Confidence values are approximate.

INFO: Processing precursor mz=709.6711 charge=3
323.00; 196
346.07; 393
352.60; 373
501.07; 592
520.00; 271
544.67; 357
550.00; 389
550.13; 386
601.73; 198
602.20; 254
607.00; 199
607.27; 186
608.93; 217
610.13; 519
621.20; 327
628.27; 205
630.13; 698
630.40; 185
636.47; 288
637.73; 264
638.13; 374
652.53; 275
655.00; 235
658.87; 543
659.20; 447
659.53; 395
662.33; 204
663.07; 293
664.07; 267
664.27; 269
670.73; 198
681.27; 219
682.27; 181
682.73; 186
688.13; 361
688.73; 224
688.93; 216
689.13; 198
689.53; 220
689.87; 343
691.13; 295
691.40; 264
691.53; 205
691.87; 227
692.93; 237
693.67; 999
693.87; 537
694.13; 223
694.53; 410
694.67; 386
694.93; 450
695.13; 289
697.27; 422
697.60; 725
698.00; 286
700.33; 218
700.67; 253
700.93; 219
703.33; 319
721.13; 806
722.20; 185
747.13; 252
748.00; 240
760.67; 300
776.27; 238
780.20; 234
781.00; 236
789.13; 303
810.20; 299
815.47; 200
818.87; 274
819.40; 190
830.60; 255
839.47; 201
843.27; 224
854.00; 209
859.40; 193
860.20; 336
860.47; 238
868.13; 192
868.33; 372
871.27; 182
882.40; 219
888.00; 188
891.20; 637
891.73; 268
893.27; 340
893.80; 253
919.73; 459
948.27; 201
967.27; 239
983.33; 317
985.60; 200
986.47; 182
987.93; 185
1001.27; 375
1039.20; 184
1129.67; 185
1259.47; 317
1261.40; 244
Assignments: 346.07 y4 | 520.00 y13^2 | 550.00 y6 | 601.73 b11^2 | 607.00 y7 | 621.20 b12-18^2 | 630.13 b12^2 | 721.13 y9 | 722.20 y9 M+1 | 760.67 b15^2 | 789.13 b16^2 | 868.13 y10 or y21^2 | 891.20 b18^2 | 919.73 b19^2 | 948.27 b20^2 | 1001.27 b8 | 1039.20 y13 | 1259.47 b12
Putative IDs:
1. [TMTpro]-SFGGGSGFSGGGFGGGGFGGGR | 90%
Chemical formula: C87[13C]7H132N26[15N]2O29; Monoisotopic mass: 2125.9891 Da; Share of listed intensity explained: 21%; Bond coverage: 10 of 21; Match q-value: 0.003; Protein match: Keratin, type II cytoskeletal 2 epidermal (KRT2, P35908); Location: 101-122; Species: Homo sapiens; Order not shown by the fragments: S1-F8, G17-F18, G21-R22

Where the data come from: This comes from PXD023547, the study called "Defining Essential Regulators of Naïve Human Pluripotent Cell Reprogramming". Organism: Homo sapiens. Recorded for this sample: material: pluripotent stem cell chromatin; extract: anti-PCGF3+5 chromatin immunoprecipitation (RIME). The protease here was trypsin. The spectra come from Orbitrap Fusion Lumos, and fragmentation was by CID. The fragment scans are low resolution (about ±0.5 m/z).